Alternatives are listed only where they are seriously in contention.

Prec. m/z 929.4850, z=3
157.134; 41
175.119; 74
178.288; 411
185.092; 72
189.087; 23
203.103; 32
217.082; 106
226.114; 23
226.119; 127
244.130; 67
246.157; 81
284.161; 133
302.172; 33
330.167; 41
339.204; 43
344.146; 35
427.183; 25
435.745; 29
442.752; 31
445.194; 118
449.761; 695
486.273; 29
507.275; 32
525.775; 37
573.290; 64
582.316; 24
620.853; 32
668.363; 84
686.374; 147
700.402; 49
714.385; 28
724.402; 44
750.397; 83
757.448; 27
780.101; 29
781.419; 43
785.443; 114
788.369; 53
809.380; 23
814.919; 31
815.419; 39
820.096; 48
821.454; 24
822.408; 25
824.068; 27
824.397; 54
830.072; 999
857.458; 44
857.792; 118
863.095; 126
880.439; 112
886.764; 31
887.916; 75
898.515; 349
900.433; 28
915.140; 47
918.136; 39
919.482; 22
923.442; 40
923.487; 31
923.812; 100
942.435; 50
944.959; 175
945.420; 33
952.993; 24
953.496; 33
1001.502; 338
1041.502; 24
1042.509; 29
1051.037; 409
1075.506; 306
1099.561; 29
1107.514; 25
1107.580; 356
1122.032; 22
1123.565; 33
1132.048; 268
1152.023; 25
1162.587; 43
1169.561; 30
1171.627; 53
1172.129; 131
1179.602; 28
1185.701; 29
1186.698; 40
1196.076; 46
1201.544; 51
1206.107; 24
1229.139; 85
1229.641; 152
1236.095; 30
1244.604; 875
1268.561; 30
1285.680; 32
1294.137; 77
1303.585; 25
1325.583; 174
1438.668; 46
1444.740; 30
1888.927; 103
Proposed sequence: TDLDKLVIEMETNGTIDPE(me)E(me)AIRR [45%] / TDLDKLVIEMETNGTIDPE(me)EAIR(me)R [20%] / TDLDKLVIEMETNGTIDPEE(me)AIR(me)R [20%]
The peaks do not settle the modification site.
Protein match: DNA-directed RNA polymerase subunit alpha (rpoA, P0A7Z6)
Protein positions: 196-219
Organism: Escherichia coli
Ions assigned for the first candidate: 175.119 y1 | 507.275 y8²⁺ | 750.397 y13²⁺ | 814.919 y14²⁺ | 880.439 y15²⁺ | 1001.502 y17²⁺ | 1051.037 y18²⁺ | 1107.580 y19²⁺ | 1171.627 y20²⁺ | 1229.139 y21²⁺ | 1285.680 y22²⁺ | 857.458 y22³⁺ | 217.082 b2 | 330.167 b3 | 445.194 b4 | 573.290 b5 | 686.374 b6 | 785.443 b7 | 1888.927 b17 | 944.959 b17²⁺ | 427.183 b4-H2O | 668.363 b6-H2O | 189.087 a2 | 302.172 a3 | 757.448 a7 | 923.487 prec-H2O³⁺ | 923.812 prec-NH3³⁺ | 344.146 int(DLD) | 724.402 int(PE(me)E(me)AIR) | 815.419 y14²⁺+i | 857.792 y22³⁺+i | 1172.129 y20²⁺+i | 1229.641 y21²⁺+i

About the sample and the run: Sample species: Escherichia coli. The proteins were cleaved with trypsin. MS instrument: Orbitrap Fusion Lumos | fragmentation: HCD.